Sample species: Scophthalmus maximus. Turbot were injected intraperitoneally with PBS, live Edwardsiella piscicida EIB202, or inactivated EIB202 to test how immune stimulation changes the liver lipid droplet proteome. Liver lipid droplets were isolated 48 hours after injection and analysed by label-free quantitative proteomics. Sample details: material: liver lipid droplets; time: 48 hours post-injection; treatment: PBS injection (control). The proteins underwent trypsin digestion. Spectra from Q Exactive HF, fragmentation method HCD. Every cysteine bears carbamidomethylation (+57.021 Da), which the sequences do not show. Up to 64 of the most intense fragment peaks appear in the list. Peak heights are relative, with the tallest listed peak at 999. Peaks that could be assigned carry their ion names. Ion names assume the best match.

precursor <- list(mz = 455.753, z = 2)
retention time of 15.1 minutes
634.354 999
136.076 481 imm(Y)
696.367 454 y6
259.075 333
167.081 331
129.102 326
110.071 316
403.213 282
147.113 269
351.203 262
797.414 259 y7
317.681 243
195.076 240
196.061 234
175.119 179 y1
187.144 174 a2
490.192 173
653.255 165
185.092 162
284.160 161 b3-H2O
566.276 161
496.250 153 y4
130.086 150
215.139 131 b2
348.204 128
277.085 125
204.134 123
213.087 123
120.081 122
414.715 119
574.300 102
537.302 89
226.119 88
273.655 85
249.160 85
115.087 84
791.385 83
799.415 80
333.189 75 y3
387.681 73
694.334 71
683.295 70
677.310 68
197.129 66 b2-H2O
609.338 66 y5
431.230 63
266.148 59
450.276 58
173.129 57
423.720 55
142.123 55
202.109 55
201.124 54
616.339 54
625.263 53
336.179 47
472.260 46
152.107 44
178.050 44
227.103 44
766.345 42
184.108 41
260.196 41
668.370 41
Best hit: LTSLYGTR, probability 99%
Modifications: none | Chemical formula: C40H67N11O13 | Share of listed intensity explained: 23% | Cleavages seen: 6 of 7 | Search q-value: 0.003 | Residues whose order the peaks leave open: G6-T7